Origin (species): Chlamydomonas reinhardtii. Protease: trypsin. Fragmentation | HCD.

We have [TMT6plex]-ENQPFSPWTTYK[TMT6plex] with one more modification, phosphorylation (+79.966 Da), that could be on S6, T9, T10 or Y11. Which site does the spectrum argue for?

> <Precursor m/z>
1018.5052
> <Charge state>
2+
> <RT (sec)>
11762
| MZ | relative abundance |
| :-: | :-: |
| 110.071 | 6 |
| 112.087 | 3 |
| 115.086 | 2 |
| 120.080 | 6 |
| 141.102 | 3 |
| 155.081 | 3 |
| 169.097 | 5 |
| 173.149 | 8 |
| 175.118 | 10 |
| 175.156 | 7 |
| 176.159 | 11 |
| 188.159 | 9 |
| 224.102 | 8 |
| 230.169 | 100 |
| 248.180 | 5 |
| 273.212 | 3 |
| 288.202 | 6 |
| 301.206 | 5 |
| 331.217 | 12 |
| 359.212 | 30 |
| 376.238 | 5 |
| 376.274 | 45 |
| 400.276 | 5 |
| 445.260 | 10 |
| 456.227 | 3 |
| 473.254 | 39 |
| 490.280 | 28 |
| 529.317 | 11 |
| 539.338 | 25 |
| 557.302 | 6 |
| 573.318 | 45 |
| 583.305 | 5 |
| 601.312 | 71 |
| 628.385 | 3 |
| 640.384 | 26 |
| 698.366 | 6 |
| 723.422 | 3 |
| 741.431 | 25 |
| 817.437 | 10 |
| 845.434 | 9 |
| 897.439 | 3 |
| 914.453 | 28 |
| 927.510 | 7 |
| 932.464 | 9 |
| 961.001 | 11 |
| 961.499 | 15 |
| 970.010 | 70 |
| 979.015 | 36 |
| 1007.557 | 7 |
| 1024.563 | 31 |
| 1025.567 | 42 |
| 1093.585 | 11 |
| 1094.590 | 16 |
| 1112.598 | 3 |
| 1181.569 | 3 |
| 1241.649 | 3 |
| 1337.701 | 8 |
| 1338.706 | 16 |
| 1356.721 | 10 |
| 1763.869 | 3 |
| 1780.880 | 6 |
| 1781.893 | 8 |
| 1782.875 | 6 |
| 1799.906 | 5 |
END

[TMT6plex]-ENQPFS[Phospho]PWTTYK[TMT6plex], with S6 as the site. For y4 at 741.431, y5 at 927.510 and y6 at 1024.563, S6 gives a match and placement on T9 gives none. A fit to y3 at 640.384, y4 at 741.431 and y6 at 1024.563 is obtained with S6 and not with T10. y3 at 640.384, y4 at 741.431 and y6 at 1024.563 can be explained by S6 but not by Y11.

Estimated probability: 99%
Identified fragments: immonium F 120.08 | cleaved tag 230.17 | a1 331.22 | b1 359.21 | y1 376.27 | a2 445.26 | b2-17 456.23 | b2 473.25 | y2 539.34 | a3 573.32 | b3-18 583.31 | b3 601.31 | y3 640.38 | b4 698.37 | y4-18 723.42 | y4 741.43 | a5 817.44 | b5 845.43 | b6-98 914.45 | y5 927.51 | y6 1024.56 | y7-98 1093.59 | y9-98 1337.70